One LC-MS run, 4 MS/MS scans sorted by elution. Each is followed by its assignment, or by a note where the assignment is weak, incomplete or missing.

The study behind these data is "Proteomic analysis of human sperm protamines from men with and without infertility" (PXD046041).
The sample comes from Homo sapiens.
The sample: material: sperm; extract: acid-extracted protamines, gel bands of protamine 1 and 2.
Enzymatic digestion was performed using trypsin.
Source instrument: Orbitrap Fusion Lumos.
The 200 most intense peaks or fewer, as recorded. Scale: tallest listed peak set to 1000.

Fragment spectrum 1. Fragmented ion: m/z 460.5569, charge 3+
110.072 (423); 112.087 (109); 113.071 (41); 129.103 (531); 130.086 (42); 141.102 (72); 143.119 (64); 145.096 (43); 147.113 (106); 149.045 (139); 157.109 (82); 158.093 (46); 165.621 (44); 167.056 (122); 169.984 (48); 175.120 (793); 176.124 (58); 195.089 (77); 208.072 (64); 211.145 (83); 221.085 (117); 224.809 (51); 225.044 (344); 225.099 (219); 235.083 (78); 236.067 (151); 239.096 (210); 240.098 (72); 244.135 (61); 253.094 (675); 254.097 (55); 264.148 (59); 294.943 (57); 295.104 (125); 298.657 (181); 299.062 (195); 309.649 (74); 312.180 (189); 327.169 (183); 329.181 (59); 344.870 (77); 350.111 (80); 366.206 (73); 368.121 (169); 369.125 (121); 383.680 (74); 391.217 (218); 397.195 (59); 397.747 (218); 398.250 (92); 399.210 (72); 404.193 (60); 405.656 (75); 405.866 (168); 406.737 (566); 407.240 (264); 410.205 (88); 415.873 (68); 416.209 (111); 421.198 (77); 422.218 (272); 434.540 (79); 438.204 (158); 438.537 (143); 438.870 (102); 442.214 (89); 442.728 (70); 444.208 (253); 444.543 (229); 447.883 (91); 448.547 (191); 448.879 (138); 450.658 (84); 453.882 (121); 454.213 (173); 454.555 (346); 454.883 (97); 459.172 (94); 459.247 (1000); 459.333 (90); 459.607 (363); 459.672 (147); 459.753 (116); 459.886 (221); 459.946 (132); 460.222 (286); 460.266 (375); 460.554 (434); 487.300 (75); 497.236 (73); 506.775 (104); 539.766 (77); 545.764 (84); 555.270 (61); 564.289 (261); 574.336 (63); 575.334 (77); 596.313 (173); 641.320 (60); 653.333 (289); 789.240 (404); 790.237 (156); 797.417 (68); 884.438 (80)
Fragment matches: no ion series assigned
Putative IDs: no reliable match

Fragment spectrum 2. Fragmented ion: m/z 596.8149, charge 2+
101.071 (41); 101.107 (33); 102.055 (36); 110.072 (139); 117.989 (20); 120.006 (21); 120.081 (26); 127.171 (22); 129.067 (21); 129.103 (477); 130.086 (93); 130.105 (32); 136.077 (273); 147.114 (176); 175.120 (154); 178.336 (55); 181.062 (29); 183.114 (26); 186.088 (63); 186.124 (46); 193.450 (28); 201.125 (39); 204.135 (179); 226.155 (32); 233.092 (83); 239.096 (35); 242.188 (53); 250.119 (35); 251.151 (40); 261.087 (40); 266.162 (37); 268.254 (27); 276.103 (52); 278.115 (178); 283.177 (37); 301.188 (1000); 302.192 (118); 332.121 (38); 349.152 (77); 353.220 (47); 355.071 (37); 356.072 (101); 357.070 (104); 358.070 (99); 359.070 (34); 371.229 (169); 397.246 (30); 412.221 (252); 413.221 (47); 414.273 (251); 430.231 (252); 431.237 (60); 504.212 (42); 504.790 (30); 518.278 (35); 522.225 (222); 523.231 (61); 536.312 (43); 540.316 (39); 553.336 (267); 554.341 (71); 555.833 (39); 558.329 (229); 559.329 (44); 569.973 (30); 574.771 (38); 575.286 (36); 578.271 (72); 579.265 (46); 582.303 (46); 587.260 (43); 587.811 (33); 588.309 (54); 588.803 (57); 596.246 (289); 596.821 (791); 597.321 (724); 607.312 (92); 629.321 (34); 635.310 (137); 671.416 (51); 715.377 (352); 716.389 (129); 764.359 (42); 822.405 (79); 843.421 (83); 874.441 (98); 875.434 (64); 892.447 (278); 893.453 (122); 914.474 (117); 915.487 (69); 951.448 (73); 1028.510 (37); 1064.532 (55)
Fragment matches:
a1: 101.107
immonium E: 102.055
y1-H2O: 129.103
y1-NH3: 130.086
y1-H2O isotope: 130.105
y1: 147.114
y2-H2O: 186.124
y2: 204.135
b2: 242.188
y3-H2O: 283.177
y3: 301.188
y3 isotope: 302.192
b3-H2O: 353.220
b3: 371.229
y4-H2O: 412.221
y4-H2O isotope: 413.221
y4: 430.231
y4 isotope: 431.237
b4-H2O: 504.212
b4: 522.225
b4 isotope: 523.231
y5-H2O: 540.316
y5: 558.329
y5 isotope: 559.329
precursor-H2O²⁺: 587.811
precursor-NH3²⁺: 588.309
precursor²⁺: 596.821
precursor²⁺ isotope: 597.321
a5: 607.312
b5: 635.310
y6: 671.416
y7: 822.405
b7-H2O: 874.441
b7: 892.447
b7 isotope: 893.453
y8: 951.448
b9-H2O: 1028.510
y9: 1064.532
Putative IDs: {"KLEC[Trioxidation]LKEPGK": 0.90}

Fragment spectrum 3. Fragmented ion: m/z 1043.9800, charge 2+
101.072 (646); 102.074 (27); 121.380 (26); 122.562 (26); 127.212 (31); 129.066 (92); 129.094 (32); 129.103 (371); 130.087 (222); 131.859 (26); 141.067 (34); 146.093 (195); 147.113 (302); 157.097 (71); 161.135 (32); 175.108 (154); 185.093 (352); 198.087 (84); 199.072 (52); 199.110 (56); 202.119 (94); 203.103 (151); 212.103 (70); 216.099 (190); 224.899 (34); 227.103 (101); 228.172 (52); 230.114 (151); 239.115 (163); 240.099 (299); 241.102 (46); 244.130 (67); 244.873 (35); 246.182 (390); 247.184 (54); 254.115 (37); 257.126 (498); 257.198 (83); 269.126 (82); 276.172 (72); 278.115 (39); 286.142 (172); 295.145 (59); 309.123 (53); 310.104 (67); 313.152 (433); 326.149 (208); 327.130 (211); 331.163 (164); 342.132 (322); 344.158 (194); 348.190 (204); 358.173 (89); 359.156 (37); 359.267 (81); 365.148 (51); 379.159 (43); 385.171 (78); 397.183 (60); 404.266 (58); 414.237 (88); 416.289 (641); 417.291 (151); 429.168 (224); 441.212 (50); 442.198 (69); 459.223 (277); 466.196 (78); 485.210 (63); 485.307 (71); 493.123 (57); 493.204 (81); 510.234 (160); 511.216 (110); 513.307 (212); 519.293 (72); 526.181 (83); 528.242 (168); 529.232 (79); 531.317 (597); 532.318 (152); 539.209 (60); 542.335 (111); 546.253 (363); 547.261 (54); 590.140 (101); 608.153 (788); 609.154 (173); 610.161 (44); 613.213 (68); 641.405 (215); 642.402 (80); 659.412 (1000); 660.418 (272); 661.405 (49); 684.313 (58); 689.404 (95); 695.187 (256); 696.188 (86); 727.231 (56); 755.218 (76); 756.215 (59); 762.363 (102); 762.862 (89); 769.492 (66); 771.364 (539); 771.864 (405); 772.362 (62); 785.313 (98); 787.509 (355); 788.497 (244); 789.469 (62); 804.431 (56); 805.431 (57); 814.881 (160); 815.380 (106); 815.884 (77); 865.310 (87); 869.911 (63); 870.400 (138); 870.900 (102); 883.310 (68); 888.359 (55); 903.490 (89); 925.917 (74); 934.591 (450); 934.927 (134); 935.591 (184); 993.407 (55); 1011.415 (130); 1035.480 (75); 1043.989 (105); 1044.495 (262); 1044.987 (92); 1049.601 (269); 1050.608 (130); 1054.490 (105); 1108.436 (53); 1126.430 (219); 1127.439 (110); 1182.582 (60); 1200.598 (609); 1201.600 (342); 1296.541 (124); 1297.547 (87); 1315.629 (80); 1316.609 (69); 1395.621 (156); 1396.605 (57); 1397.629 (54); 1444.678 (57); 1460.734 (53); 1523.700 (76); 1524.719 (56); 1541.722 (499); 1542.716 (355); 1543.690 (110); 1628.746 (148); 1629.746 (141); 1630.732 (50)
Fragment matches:
immonium Q: 101.072
immonium Q isotope: 102.074
y1-H2O: 129.103
y1-NH3: 130.087
y1: 147.113
a2: 175.108
b2-H2O: 185.093
int QS-H2O: 198.087
int PE-CO: 199.110
int TQ-CO: 202.119
b2: 203.103
int TQ-H2O: 212.103
int QS: 216.099
int PE: 227.103
y2-H2O: 228.172
int TQ: 230.114
int KD: 244.130
y2: 246.182
y2 isotope: 247.184
int QQ: 257.126
int KK: 257.198
int FK: 276.172
int DGL: 286.142
b3-H2O: 313.152
int QQS-H2O: 326.149
b3: 331.163
int PED: 342.132
int QQS: 344.158
int TQQ: 358.173
y3: 359.267
int FKK: 404.266
int KDGL: 414.237
y4: 416.289
y4 isotope: 417.291
b4-H2O: 441.212
b4-NH3: 442.198
b4: 459.223
int PEDC[Trioxidation]: 493.123
y5-H2O: 513.307
int DFKK: 519.293
b5-H2O: 528.242
b5-NH3: 529.232
y5: 531.317
y5 isotope: 532.318
b5: 546.253
b5 isotope: 547.261
int PEDC[Trioxidation]D: 608.153
int PEDC[Trioxidation]D isotope: 609.154
int PEDC[Trioxidation]D 2nd isotope: 610.161
y6-H2O: 641.405
y6: 659.412
y6 isotope: 660.418
int PEDC[Trioxidation]DF: 755.218
int PEDC[Trioxidation]DF isotope: 756.215
y13-H2O²⁺: 762.363
y13-H2O²⁺ isotope: 762.862
y7-H2O: 769.492
y13²⁺: 771.364
y13²⁺ isotope: 771.864
y13²⁺ 2nd isotope: 772.362
y7: 787.509
y14²⁺: 814.881
y14²⁺ isotope: 815.380
y14²⁺ 2nd isotope: 815.884
y15-H2O²⁺: 869.911
y15-NH3²⁺: 870.400
y15-NH3²⁺ isotope: 870.900
precursor-NH3²⁺: 1035.480
precursor²⁺: 1043.989
y9: 1049.601
y9 isotope: 1050.608
y10-H2O: 1182.582
y10: 1200.598
y10 isotope: 1201.600
y11: 1315.629
y12: 1444.678
y13-H2O: 1523.700
y13: 1541.722
y13 isotope: 1542.716
y14: 1628.746
y14 isotope: 1629.746
Putative IDs: {"TTQQSPEDC[Trioxidation]DFKKDGLVK": 0.90}

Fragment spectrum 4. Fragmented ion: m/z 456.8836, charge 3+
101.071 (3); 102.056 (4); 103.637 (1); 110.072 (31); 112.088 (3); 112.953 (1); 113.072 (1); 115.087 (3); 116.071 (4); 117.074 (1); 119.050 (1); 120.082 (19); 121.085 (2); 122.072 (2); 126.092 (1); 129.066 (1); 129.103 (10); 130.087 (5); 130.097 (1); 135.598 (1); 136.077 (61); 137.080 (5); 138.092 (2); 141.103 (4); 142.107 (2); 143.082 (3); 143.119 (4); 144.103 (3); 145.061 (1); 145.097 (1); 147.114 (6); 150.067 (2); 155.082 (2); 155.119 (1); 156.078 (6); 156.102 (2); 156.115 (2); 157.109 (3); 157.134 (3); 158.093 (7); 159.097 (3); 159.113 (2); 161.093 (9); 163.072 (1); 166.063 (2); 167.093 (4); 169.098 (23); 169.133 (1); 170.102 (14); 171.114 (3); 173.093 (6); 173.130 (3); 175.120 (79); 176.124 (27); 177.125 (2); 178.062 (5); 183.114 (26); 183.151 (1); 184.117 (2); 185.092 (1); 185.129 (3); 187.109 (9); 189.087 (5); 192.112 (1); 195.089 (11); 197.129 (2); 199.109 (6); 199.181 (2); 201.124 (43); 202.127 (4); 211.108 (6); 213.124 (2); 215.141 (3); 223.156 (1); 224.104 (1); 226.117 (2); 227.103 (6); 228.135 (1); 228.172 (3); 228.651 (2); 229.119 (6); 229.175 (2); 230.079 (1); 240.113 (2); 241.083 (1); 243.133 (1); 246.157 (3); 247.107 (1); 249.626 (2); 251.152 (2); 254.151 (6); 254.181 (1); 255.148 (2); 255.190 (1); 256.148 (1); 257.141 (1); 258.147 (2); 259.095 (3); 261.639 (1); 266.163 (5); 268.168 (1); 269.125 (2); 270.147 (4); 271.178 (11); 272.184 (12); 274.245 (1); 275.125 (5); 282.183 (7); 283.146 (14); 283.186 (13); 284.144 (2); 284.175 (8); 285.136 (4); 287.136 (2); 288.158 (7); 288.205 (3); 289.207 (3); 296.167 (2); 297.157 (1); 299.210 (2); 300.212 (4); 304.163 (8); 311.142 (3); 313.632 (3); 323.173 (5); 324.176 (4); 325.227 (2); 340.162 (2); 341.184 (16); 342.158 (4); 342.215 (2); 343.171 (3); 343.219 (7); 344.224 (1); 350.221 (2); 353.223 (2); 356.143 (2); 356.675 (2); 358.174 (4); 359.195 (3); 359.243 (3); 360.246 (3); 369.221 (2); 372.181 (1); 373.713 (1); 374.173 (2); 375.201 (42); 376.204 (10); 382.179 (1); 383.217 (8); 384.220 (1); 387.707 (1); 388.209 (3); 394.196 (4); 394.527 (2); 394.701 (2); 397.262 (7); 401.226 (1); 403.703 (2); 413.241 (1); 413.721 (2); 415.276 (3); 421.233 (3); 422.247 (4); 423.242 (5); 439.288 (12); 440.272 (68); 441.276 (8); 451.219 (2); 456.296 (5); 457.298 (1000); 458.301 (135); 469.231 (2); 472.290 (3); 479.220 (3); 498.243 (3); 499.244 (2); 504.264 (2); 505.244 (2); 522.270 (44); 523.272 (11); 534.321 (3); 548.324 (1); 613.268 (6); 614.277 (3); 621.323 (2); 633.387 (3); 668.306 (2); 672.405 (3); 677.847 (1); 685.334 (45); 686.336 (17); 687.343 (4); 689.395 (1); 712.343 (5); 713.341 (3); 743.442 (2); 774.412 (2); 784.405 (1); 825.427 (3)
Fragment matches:
immonium E: 102.056
immonium H: 110.072
immonium R-NH3: 112.088
y1-H2O: 157.109
y1-NH3: 158.093
a2: 161.093
y1: 175.120
y1 isotope: 176.124
y1 2nd isotope: 177.125
b2: 189.087
y3²⁺: 192.112
y2: 246.157
y4²⁺: 249.626
a3: 258.147
y6²⁺: 356.675
y3: 383.217
y3 isotope: 384.220
y10³⁺: 394.196
y10³⁺ isotope: 394.527
y8-NH3²⁺: 469.231
y4: 498.243
y4 isotope: 499.244
y5: 613.268
y5 isotope: 614.277
y6: 712.343
y6 isotope: 713.341
y7: 825.427
Putative IDs: {"TSPEELVN[Deamidated]DHAR": 0.99}